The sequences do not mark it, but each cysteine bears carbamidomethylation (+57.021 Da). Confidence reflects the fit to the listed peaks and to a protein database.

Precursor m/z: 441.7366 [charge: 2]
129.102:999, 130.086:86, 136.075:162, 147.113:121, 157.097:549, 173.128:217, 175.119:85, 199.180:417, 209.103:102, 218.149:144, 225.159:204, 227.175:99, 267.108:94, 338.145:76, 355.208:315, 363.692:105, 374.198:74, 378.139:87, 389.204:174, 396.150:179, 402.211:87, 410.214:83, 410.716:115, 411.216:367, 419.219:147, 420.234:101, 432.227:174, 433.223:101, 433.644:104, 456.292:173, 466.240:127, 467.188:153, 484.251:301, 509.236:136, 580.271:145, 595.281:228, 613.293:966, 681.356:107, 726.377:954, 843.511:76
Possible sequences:
#1 (carb)-LLEEHAK: very likely, 90%
Mods: carbamylation on the N-terminus | Elemental formula: C38H63N11O13 | Cleavages seen: 6 of 6 | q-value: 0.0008 | Taxon: Homo sapiens | Precursor neutral mass: 881.459 Da | Order not shown by the fragments: none
What each peak is:
m/z 129.102: a1
m/z 130.086: y1-NH3
m/z 147.113: y1
m/z 157.097: b1
m/z 209.103: internal HA
m/z 218.149: y2
m/z 267.108: internal EH
m/z 338.145: internal EHA
m/z 355.208: y3
m/z 363.692: y6++
m/z 378.139: internal EEH-H2O
m/z 396.150: internal EEH
m/z 433.223: parent-NH3++
m/z 466.240: y4-H2O
m/z 467.188: internal EEHA
m/z 484.251: y4
m/z 509.236: internal LEEH
m/z 595.281: y5-H2O
m/z 613.293: y5
m/z 726.377: y6

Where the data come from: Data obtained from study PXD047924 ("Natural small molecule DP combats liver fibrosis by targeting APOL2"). Sample species: Homo sapiens. Sample details: strain: LX-2; material: hepatic stellate cells (live-cell labeling); comparison: 20 µM DP-PT probe versus 20 µM DP-PT probe plus 100 µM DP. Digestion: trypsin. Instrument: Q Exactive; fragmentation: HCD.